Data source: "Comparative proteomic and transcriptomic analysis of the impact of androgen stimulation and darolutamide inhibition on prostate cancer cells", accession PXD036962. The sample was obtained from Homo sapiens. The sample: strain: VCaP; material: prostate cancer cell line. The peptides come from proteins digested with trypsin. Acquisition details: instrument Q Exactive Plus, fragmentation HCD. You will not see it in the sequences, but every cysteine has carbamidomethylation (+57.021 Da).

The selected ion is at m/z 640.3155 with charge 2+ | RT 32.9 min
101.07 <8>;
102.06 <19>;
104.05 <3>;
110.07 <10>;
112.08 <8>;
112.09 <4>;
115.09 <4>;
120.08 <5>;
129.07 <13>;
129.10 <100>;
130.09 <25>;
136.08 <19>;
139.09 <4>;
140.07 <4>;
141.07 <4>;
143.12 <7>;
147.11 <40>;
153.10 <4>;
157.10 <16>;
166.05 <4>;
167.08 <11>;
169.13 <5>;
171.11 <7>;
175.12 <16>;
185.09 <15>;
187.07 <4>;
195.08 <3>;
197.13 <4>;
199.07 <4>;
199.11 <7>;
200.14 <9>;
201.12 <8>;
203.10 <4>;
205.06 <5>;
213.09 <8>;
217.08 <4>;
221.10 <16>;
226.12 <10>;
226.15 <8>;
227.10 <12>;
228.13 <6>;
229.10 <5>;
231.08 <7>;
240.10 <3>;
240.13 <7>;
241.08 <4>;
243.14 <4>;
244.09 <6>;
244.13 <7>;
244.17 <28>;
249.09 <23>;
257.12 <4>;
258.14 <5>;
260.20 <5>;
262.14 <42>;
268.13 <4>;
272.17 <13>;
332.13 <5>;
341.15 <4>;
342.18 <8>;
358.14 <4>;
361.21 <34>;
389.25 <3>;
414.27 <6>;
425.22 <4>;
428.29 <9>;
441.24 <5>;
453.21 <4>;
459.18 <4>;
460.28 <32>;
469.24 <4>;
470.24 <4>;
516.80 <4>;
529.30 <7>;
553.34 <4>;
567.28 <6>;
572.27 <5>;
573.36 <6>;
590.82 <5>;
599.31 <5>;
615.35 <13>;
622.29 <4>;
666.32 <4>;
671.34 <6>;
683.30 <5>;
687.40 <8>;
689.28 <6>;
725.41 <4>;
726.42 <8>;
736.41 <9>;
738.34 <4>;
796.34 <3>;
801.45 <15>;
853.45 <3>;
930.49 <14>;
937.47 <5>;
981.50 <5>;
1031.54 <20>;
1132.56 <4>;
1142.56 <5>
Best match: M[+15.9949]TTENNIVVDK - confident
Chemical formula: C52H90N14O21S; Calculated monoisotopic mass: 1278.6126 Da; Precursor mass error: +3.0 ppm; Cleavages seen: 9 of 10; Measured neutral mass: 1278.616 Da; Order not fixed by the main ion series: M1-T2
Ion assignments:
mz,ion
147.11,y1
262.14,y2
361.21,y3
460.28,y4
573.36,y5
687.40,y6
801.45,y7
930.49,y8
1031.54,y9
249.09,b2
129.10,y1-18
130.09,y1-17
244.13,y2-18
185.09,b2-64
231.08,b2-18
332.13,b3-18
221.10,a2
342.18,int NNI
441.24,int NNIV
459.18,int TENN
102.06,Imm-E
104.05,Imm-M